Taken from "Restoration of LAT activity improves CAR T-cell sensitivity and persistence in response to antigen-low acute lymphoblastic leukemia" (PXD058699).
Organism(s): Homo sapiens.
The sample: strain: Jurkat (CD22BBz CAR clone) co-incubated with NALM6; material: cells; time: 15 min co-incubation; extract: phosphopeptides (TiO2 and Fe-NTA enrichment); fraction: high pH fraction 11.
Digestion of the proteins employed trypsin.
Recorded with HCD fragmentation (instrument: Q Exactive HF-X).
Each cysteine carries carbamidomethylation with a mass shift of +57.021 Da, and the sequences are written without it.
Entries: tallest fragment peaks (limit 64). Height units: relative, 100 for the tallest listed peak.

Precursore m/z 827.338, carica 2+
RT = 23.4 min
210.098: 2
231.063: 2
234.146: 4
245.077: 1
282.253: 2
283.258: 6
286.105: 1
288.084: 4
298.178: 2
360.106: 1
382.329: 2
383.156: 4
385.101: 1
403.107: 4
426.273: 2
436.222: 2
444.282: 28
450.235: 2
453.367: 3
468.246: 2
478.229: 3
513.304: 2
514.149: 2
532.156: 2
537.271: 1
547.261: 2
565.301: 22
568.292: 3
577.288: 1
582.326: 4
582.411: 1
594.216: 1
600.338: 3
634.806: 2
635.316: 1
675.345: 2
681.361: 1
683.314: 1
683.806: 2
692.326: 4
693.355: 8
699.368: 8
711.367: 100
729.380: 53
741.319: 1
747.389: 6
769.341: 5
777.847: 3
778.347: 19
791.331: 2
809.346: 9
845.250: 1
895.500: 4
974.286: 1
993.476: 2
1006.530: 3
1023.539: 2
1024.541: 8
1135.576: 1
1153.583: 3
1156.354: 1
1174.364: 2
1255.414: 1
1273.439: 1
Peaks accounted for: y2 +K(+4)K(+4) (283.258) | y3 +V (382.329) | y4 +A (453.367) | y5 +E (582.411) | y8 +S(ph)DE (993.476) | y11++ +DEE (683.806) | y12++ +D (741.319) | b3 +GDD (288.084) | b4 +D (403.107) | b5 +E (532.156) | y8-H3PO4 (895.500) | y9-H3PO4 (1024.541) | y10-H3PO4 (1153.583) | y10-H3PO4++ (577.288) | y11-H3PO4++ (634.806) | y12-H3PO4++ (692.326) | b4-H2O (385.101) | b5-H2O (514.149) | b8-H3PO4 (845.250) | b9-H3PO4 (974.286) | b11-H3PO4 (1174.364) | b12-H3PO4 (1273.439) | precursor-H3PO4++ (778.347)
First choice: GDDDEES(ph)DEEAVK(+4)K(+4)
Certainty: 0.99
PTMs: phosphorylation on S7, a SILAC label on K13 and a SILAC label on K14
Formula: C61H89[2H]8N16O35P
Matched intensity: 20%
Bond coverage: 9 of 13
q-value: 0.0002
Taxon: Homo sapiens